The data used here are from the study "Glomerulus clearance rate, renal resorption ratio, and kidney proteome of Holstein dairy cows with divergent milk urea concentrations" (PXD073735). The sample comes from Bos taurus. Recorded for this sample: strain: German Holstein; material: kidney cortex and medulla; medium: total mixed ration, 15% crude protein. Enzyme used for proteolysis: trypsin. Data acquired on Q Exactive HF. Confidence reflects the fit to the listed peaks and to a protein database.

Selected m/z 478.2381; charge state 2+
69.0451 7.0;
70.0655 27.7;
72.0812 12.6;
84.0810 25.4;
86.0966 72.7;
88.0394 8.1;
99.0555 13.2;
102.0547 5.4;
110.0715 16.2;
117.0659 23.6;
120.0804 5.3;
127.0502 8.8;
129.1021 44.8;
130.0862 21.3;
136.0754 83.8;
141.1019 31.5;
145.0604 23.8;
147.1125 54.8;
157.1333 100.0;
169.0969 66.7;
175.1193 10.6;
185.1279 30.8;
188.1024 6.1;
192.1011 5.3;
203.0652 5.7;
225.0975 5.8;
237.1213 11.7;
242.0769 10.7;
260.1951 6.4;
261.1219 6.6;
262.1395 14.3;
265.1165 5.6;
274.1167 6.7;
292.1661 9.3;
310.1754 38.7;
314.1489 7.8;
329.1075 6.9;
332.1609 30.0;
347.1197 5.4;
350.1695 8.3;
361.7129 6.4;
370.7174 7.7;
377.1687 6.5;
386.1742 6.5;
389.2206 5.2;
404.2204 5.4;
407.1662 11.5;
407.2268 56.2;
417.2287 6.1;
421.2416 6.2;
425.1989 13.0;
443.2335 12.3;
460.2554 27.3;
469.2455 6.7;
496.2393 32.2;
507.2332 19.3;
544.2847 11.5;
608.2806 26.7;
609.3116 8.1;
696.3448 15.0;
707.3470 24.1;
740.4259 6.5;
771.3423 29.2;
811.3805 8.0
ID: AIYTAM[+15.9949]NR (near certain, 99%)
PTMs: oxidation on M6; Precursor error: +2.5 ppm; Intensity explained: 35%; Backbone bonds with an ion: 4 of 7; Taxon: Bos taurus; Observed mass: 954.462 Da
Fragment matches: 86.0966 = L/I immonium, 136.0754 = Y immonium, 157.1333 = a2, 175.1193 = y1, 185.1279 = b2, 377.1687 = y6-H2O++, 386.1742 = y6++, 443.2335 = y4-CH4SO, 507.2332 = y4, 544.2847 = y5-CH4SO, 608.2806 = y5, 707.3470 = y6-CH4SO, 771.3423 = y6
Probably co-isolated: GSDSIAYDK, 2+, precursor 478.22. Ions: 145.0604 = b2, 147.1125 = y1, 262.1395 = y2, 347.1197 = b4, 425.1989 = y3, 496.2393 = y4, 811.3805 = y7